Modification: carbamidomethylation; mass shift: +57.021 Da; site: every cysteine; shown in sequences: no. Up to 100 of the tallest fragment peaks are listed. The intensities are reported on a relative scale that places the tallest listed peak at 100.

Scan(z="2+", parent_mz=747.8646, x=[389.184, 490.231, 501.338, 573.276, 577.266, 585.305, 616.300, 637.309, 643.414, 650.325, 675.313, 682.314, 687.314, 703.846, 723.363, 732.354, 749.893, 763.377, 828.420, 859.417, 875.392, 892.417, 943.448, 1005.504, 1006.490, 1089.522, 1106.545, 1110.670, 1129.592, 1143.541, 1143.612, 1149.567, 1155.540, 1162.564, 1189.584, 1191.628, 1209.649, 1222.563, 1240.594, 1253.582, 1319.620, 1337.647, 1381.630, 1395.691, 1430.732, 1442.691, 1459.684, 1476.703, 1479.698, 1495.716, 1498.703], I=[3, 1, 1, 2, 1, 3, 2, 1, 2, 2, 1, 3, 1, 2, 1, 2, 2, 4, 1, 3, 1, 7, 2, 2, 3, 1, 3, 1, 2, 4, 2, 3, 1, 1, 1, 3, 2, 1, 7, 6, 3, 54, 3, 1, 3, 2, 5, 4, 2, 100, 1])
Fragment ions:
763.377 → y6+
892.417 → y7+
1005.504 → y8+
1106.545 → y9+
1253.582 → y10+
1381.630 → y11+
389.184 → b3+
490.231 → b4+
732.354 → b6+
828.420 → y7-CH4SO+
875.392 → y7-NH3+
1089.522 → y9-NH3+
1189.584 → y10-CH4SO+
682.314 → y11-H2O++
585.305 → b5-H2O+
Possible sequences:
1. LQM(+15.99)TIENM(+15.99)NQLK [0.90]
Modifications: oxidation on M3 and oxidation on M8
Error: -4.8 ppm
Explained intensity: 15%
Backbone bonds with an ion: 6 of 11
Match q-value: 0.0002
Protein match: Mini-chromosome maintenance complex-binding protein (Mcmbp, Q8R3C0)
Residues: 420-431
Protein's organism: Mus musculus

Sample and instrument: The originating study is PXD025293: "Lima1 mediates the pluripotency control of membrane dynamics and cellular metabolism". The specimen is from Mus musculus. Recorded for this sample: treatment: proximity-dependent biotinylation of Lima1 interactors; extract: anti-biotin antibody enrichment of biotinylated peptides. For digestion, trypsin was used. Spectrometer: timsTOF Pro. Where isotope peaks gave a fragment's charge, it was converted to its singly charged m/z.